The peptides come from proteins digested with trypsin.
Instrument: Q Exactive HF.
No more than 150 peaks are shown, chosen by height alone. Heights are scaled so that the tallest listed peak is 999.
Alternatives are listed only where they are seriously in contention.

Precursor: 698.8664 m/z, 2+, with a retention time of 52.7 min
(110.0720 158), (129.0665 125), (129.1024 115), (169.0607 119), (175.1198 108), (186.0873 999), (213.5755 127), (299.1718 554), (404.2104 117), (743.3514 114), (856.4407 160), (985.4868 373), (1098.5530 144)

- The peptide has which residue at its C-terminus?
  K, lysine.

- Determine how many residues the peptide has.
  A total of 13 residues.

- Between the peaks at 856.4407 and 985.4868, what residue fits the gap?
  Gap: 129.0461 | Match: glutamate (E) | Residue mass: 129.0426

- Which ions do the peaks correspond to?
  404.2104 [y4]; 743.3514 [y7 +MAH]; 856.4407 [y8 +I]; 985.4868 [y9 +E]; 1098.5530 [y10 +I]; 186.0873 [b2 +GQ]; 299.1718 [b3 +L]; 129.1024 [y1-H2O]; 169.0607 [b2-NH3]; 129.0665 [internal-AG]; 110.0720 [immonium H]

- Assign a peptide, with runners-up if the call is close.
  GQLIEIMAHEAGK 99%

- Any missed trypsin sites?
  Count: 0.

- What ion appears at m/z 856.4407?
  The signal at m/z 856.4407 is annotated y8: the last 8 residues (IMAHEAGK), charge 1+.

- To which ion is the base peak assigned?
  m/z 186.0873 represents b2, namely the first 2 residues (GQ), charge 1+.

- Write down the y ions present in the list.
  y4, y7, y8, y9 and y10.